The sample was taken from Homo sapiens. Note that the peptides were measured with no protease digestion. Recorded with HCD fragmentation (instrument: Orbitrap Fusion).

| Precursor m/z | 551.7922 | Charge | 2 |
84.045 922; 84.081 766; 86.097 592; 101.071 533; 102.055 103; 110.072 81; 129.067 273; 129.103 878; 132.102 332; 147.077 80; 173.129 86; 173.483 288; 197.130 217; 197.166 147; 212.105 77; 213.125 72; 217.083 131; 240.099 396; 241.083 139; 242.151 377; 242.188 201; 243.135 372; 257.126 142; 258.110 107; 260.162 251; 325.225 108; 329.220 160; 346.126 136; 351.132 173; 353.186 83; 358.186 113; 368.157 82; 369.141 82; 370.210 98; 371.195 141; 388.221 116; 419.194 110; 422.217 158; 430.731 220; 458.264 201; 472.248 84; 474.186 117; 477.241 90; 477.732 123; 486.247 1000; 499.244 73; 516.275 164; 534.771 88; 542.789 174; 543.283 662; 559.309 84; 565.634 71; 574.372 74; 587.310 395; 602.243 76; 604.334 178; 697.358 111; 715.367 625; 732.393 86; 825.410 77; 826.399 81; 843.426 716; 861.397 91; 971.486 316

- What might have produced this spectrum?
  {"KISEEQQQL": 0.99}

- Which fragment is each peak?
  imm. E-H2O 84.05
imm. K-NH3 84.08
imm. L/I 86.10
imm. Q 101.07
imm. E 102.06
y1 132.10
internal-SE 217.08
internal-EQ-H2O 240.10
y2-H2O 242.15
b2 242.19
y2-NH3 243.14
internal-QQ 257.13
internal-EQ 258.11
y2 260.16
b3 329.22
internal-SEE 346.13
b6++ 358.19
y3-H2O 370.21
y3-NH3 371.20
y3 388.22
b7++ 422.22
b4 458.26
internal-SEEQ 474.19
b8-H2O++ 477.24
b8-NH3++ 477.73
b8++ 486.25
precursor-H2O++ 542.79
precursor-NH3++ 543.28
a5 559.31
b5 587.31
b6-H2O 697.36
b6 715.37
b7-H2O 825.41
b7-NH3 826.40
b7 843.43
y7 861.40
b8 971.49

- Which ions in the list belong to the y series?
  y1, y2, y3 and y7.